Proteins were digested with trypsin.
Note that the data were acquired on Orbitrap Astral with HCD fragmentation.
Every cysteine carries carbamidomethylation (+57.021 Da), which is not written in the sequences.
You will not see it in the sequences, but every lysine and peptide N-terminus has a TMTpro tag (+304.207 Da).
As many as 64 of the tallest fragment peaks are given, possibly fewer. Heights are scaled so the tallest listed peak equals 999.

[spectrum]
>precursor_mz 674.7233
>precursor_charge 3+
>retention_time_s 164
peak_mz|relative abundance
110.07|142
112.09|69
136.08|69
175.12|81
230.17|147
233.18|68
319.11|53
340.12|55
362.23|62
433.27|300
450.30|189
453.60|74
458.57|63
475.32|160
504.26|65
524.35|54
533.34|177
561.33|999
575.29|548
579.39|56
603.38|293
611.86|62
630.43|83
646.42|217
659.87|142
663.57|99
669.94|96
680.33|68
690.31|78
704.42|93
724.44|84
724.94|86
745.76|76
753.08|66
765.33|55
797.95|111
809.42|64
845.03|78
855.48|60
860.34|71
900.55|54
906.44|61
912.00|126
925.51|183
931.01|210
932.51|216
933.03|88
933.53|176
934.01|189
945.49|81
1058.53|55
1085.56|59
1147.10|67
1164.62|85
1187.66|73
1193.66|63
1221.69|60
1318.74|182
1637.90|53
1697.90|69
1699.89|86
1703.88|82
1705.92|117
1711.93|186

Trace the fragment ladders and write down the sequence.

The 3+ precursor ion, m/z 674.7233, has neutral mass 2021.148 Da.

Reading the y ions from the C-terminus, with water plus a proton (19.018) as the start:
y1 175.12: +156.10 = R
y? 504.26: +329.14 = an unread stretch
y? 575.29: +71.03 = A
y? 690.31: +115.02 = D
y? 1221.69: +531.38 = a gap that fits K(+304.21) + V (order open)
y? 1318.74: +97.05 = P
Interval from the last y ion to the full peptide (MH+): 703.42 = an unread stretch

Reading from the N-terminal end, the b series starts at a proton (1.007):
b1 362.23: +361.22 = G with the terminal +304.21
b2 475.32: +113.09 = L/I
b3 603.38: +128.06 = Q
b4 704.42: +101.04 = T
b6 900.55: +196.13 = a gap that fits P + V (order open)

Between the cleavages of b 900.55 and y 1221.69, by the precursor mass: 99.08 = V
Between the cleavages of b 900.55 and y 690.31, by the precursor mass: 432.30 = K(+304.21)

The steps fix GLQTPVKDA[329.14 Da]R, where a mass stands for residues that they leave open. Leu and Ile weigh the same, so both are written L.

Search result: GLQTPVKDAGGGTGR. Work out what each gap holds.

- GGGTG: calculated 329.134, observed 329.14
Calculated mass 2021.151 Da; observed 2021.148 Da.

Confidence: 99%
Peak identities: 112.09 -> immonium R-NH3 | 175.12 -> y1 | 362.23 -> b1 | 475.32 -> b2 | 504.26 -> y6 | 575.29 -> y7 | 603.38 -> b3 | 659.87 -> y11^2 | 690.31 -> y8 | 704.42 -> b4 | 724.44 -> b8^2 | 724.94 -> b8^2 iso1 | 900.55 -> b6 | 1221.69 -> y10 | 1318.74 -> y11